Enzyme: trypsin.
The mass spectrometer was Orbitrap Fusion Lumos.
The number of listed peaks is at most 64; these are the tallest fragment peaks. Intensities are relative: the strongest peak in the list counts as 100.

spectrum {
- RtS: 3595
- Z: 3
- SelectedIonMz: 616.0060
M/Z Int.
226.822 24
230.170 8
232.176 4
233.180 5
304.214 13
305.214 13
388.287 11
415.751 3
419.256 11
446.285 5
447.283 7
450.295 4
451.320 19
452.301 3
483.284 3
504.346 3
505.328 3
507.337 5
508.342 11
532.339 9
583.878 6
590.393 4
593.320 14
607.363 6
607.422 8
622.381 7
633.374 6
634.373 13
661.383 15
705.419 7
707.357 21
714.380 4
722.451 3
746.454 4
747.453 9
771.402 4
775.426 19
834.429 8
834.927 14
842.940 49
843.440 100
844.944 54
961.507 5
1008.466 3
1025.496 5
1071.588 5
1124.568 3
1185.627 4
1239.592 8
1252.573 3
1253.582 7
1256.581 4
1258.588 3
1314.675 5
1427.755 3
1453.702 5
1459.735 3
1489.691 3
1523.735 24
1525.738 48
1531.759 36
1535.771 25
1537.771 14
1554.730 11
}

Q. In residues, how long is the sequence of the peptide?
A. Residue count: 9.

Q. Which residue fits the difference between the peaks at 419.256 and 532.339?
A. Delta = 113.083; match: leucine or isoleucine (L/I) (residue mass 113.084).

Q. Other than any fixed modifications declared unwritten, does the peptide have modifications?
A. Yes, namely a TMTpro tag on the N-terminus and a TMTpro tag on K9.

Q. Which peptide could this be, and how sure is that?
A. (+304.21)-NLENWYDRK(+304.21)
P(correct): 99%

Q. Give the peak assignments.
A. {"304.214": "y2^2", "305.214": "cleaved tag", "419.256": "b1", "451.320": "y1", "504.346": "a2", "532.339": "b2", "590.393": "y2-NH3", "593.320": "y6^2", "607.422": "y2", "661.383": "b3", "705.419": "y3-NH3", "714.380": "y8^2", "722.451": "y3", "775.426": "b4", "961.507": "b5", "1071.588": "y5", "1124.568": "b6", "1185.627": "y6", "1239.592": "b7", "1314.675": "y7", "1427.755": "y8"}

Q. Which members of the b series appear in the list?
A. b1, b2, b3, b4, b5, b6 and b7.

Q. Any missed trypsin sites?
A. 1, C-terminal to R8.